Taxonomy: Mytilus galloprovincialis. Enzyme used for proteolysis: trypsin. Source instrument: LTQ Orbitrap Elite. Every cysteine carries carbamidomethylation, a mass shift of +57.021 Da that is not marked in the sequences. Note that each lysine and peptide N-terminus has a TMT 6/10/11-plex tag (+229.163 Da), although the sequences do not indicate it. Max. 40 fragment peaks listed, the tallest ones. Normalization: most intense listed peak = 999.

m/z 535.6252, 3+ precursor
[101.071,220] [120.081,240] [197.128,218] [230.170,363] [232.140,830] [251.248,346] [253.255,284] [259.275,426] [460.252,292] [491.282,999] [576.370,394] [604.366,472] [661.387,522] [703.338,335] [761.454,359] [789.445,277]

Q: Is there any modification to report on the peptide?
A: Nope.

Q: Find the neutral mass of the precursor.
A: 1603.854 Da, which is the difference m/z − 1.00728 multiplied by 3.

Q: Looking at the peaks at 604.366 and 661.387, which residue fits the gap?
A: A difference of 57.021 is observed; it matches glycine (G), residue mass 57.021.

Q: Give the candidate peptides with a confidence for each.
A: GFGLGQIQDIDGR [99%]

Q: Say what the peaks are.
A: y2+ = 232.14, y4+ = 460.25, y6+ = 703.34, b3+ = 491.28, b4+ = 604.37, b5+ = 661.39, b6+ = 789.45, a4+ = 576.37, a6+ = 761.45, immonium Q = 101.07, immonium F = 120.08, cleaved tag = 230.17

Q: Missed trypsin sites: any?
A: Count: 0.

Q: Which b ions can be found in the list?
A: b3, b4, b5 and b6.